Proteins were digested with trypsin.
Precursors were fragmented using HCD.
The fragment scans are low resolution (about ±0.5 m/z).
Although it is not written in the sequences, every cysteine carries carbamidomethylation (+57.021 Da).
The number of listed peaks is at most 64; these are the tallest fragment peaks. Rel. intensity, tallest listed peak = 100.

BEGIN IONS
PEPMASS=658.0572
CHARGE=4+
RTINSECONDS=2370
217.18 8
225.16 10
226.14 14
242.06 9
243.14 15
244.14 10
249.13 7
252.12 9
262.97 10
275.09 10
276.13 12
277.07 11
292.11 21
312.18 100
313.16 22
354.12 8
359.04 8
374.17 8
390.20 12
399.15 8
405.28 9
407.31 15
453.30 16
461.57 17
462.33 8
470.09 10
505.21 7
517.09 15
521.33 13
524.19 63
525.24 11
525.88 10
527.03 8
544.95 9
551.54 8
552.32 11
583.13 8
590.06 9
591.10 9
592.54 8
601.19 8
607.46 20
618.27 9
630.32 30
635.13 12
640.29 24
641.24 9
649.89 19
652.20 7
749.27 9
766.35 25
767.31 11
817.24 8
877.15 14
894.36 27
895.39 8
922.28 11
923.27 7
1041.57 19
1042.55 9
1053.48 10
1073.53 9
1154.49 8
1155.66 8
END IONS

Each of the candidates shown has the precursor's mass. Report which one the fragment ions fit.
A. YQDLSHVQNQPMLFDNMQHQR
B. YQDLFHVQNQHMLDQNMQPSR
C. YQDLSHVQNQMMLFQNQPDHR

Choice C, YQDLSHVQNQMMLFQNQPDHR.

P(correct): 99%
Marked peaks:
275.09 b2-NH3
292.11 b2
312.18 y2
390.20 b3-NH3
407.31 b3
521.33 y8++
524.19 y4
525.24 y4 isotope
607.46 b10++ or b5
652.20 y5
749.27 y6-NH3
766.35 y6
767.31 y6 isotope
894.36 y7
895.39 y7 isotope
1041.57 y8
1042.55 y8 isotope
1053.48 b17++
1154.49 y9